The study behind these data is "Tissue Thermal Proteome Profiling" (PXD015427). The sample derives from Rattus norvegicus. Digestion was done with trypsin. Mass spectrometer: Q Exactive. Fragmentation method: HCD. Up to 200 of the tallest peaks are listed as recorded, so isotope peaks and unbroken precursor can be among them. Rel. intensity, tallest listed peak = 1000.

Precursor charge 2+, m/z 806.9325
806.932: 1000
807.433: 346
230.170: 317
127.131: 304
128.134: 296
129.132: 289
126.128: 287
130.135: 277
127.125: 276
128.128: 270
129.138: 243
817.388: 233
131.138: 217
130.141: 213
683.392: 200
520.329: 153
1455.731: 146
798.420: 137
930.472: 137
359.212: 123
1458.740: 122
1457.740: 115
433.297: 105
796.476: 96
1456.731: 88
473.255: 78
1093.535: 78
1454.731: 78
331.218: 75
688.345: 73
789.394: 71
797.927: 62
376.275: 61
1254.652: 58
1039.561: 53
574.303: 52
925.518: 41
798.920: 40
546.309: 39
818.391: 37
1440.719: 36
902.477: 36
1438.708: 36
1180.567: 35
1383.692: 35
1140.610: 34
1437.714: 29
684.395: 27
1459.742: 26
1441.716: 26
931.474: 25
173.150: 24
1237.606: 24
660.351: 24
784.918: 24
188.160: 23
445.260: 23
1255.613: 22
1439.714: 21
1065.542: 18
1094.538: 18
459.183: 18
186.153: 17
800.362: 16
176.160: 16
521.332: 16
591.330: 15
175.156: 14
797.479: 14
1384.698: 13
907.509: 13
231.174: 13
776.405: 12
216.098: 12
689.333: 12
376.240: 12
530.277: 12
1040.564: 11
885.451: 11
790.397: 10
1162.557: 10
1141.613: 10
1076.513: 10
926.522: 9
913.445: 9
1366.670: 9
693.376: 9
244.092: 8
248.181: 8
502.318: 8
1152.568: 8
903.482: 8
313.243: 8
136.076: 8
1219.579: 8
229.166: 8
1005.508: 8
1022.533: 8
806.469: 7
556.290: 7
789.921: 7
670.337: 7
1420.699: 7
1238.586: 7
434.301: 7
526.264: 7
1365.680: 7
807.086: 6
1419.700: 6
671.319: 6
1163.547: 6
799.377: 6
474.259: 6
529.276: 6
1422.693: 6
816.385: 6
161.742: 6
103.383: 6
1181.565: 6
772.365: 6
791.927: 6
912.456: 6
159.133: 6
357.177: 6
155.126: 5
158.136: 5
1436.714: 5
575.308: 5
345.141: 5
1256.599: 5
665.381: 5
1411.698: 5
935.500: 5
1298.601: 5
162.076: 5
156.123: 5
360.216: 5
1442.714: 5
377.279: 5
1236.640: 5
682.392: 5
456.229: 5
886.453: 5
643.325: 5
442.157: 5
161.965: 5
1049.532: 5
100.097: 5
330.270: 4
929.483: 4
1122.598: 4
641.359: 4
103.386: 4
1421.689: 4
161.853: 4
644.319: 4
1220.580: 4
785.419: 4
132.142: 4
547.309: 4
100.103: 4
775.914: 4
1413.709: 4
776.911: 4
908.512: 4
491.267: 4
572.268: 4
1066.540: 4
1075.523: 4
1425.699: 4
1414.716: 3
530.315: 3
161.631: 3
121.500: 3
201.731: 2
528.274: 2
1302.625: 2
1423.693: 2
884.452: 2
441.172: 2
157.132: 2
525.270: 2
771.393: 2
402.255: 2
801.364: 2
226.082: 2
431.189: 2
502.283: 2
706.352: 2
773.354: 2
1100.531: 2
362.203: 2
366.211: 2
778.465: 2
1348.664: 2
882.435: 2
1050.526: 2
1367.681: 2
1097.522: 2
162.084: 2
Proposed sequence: [TMT6plex]-ENTNEIYSGK[TMT6plex], probability 0.99
Monoisotopic mass: 1611.8510 Da | Share of listed intensity explained: 83% | Cleavages seen: 9 of 9 | Order taken from the database: none
Peak labels: 806.93: parent(2+) | 807.43: parent(2+) M+1 | 230.17: tag ion | 127.13: reporter | 128.13: reporter | 129.13: reporter | 126.13: reporter | 130.14: reporter | 127.13: reporter | 128.13: reporter | 129.14: reporter | 817.39: b(5) | 131.14: reporter | 130.14: reporter | 683.39: y(4) | 520.33: y(3) | 798.42: parent-NH3(2+) | 930.47: b(6) | 359.21: b(1) | 433.30: y(2) | 796.48: y(5) | 473.26: b(2) | 1093.54: b(7) | 331.22: a(1) | 688.35: b(4) | 789.39: a(5) | 797.93: parent-H2O(2+) | 376.28: y(1) | 1254.65: y(9) | 1039.56: y(7) | 574.30: b(3) | 925.52: y(6) | 798.92: parent-NH3(2+) M+1 | 546.31: a(3) | 818.39: b(5) M+1 | 902.48: a(6) | 1180.57: b(8) | 1140.61: y(8) | 684.40: y(4) M+1 | 931.47: b(6) M+1 | 660.35: a(4) | 445.26: a(2) | 1065.54: a(7) | 1094.54: b(7) M+1 | 459.18: internal NTNE | 800.36: b(5)-NH3 | 521.33: y(3) M+1 | 797.48: y(5) M+1 | 907.51: y(6)-H2O | 231.17: tag ion M+1 | 216.10: internal NT | 1040.56: y(7) M+1 | 790.40: a(5) M+1 | 1162.56: b(8)-H2O | 1141.61: y(8) M+1 | 1076.51: b(7)-NH3 | 926.52: y(6) M+1 | 913.45: b(6)-NH3 | 244.09: internal NE | 502.32: y(3)-H2O | 1152.57: a(8) | 903.48: a(6) M+1 | 136.08: immonium Y | 1219.58: b(9)-H2O | 1022.53: y(7)-NH3 | 556.29: b(3)-H2O | 670.34: b(4)-H2O | 434.30: y(2) M+1 | 671.32: b(4)-NH3 | 799.38: b(5)-H2O | 474.26: b(2) M+1 | 1181.57: b(8) M+1 | 912.46: b(6)-H2O | 357.18: internal NEI | 575.31: b(3) M+1 | 345.14: internal TNE | 665.38: y(4)-H2O | 360.22: b(1) M+1 | 377.28: y(1) M+1 | 1236.64: y(9)-H2O | 456.23: b(2)-NH3 | 1122.60: y(8)-H2O | 1220.58: b(9)-H2O M+1 | 132.14: reporter M+1 | 547.31: a(3) M+1 | 908.51: y(6)-H2O M+1 | 1066.54: a(7) M+1 | 1075.52: b(7)-H2O | 801.36: b(5)-NH3 M+1 | 226.08: internal NE-H2O | 778.47: y(5)-H2O